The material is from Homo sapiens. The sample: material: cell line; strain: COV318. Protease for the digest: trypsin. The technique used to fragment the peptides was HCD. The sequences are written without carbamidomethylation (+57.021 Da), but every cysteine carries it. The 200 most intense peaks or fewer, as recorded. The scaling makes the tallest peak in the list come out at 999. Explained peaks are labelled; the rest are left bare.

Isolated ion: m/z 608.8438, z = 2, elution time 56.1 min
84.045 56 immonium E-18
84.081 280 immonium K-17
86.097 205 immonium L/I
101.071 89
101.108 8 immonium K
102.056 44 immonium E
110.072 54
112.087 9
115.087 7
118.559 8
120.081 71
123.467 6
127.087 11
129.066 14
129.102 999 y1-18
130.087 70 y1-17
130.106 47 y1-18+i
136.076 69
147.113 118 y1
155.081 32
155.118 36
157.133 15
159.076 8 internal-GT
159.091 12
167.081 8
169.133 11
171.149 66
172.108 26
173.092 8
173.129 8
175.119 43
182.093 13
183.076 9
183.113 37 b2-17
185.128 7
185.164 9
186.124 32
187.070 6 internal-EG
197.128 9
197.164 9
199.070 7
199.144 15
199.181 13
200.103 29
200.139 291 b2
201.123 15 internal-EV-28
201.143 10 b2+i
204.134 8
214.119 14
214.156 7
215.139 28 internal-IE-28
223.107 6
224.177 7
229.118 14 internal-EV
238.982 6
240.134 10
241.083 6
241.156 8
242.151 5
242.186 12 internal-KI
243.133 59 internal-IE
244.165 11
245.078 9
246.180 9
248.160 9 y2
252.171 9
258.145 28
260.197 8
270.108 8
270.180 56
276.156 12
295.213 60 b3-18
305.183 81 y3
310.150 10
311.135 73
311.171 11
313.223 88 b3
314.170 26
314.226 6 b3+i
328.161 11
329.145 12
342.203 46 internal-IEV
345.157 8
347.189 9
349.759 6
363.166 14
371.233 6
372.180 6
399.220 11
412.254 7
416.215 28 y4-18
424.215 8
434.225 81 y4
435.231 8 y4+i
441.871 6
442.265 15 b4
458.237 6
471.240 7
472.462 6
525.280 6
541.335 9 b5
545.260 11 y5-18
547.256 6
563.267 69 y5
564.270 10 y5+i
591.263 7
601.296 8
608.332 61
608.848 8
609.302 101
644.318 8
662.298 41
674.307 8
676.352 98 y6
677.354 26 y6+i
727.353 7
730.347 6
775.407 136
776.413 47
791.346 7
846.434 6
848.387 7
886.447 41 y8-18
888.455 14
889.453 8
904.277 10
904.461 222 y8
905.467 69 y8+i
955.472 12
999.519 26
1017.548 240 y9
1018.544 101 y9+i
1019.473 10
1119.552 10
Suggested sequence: AKIEVLEEGTK (0.99)
Modified residues: none | Formula: C53H93N13O19 | Theoretical neutral mass: 1215.6711 Da | Bonds covered: 9 of 10 | Protein: Serpin E3 (SERPINE3, A8MV23) | Residues: 347-357 | Stretches of unproven order: A1-K2